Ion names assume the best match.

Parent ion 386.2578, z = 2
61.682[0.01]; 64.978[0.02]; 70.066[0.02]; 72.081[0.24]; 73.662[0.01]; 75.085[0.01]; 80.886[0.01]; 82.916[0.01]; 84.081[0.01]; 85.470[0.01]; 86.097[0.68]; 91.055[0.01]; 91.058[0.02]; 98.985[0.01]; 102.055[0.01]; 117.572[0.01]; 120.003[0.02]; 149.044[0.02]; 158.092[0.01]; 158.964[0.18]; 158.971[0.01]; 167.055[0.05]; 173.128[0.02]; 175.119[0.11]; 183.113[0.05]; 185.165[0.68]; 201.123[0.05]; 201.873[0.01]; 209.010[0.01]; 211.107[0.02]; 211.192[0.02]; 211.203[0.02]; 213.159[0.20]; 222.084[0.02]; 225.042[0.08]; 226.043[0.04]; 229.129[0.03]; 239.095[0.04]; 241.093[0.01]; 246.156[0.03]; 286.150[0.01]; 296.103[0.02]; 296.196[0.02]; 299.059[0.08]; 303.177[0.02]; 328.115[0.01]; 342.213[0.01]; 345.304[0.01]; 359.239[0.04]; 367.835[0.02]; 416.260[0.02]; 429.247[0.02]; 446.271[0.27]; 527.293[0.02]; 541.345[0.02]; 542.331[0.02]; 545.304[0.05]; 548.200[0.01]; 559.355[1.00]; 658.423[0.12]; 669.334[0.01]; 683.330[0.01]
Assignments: 72.081 Imm-V; 86.097 Imm-L/I; 158.092 y1-NH3; 173.128 internal LS-CO; 175.119 y1; 183.113 internal LS-H2O; 185.165 a2; 201.123 internal LS; 213.159 b2; 229.129 y2-NH3; 246.156 y2; 342.213 y3-NH3; 359.239 y3; 429.247 y4-NH3; 446.271 y4; 541.345 y5-H2O; 542.331 y5-NH3; 559.355 y5; 658.423 y6
First choice: LVLSLAR - 99%
PTMs: none
Elemental formula: C35H66N10O9
Intensity explained: 78%
Bond coverage: 6 of 6
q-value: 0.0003
Source protein: Putative anaerobic ribonucleoside-triphosphate reductase (NVIE_020280, A0A060HM85)
Protein positions: 104-110
Neutral mass: 770.501 Da
Order taken from the database: none

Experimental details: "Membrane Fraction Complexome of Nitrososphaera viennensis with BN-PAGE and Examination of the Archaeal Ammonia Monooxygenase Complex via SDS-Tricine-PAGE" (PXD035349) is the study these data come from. The sample material stems from Nitrososphaera viennensis EN76. The study characterises the membrane protein complexes of the ammonia-oxidizing archaeon Nitrososphaera viennensis to determine the subunit composition of the ammonia monooxygenase (AMO) complex. Membrane proteins from bioreactor-grown cells were separated by blue native PAGE, and gel bands were analysed by proteomics. The main AMO band was further resolved by SDS-Tricine-PAGE, and an AmoC band was digested with trypsin, chymotrypsin or GluC to distinguish AmoC homologs. The sample: strain: EN76; material: membrane fraction; medium: freshwater medium with ammonium chloride and pyruvate; setting: continuous bioreactor culture; extract: n-dodecyl-beta-D-maltoside solubilised membrane proteins, gel bands. Proteins were digested with trypsin. The instrument used was Q Exactive HF. Where isotope peaks gave a fragment's charge, it was converted to its singly charged m/z.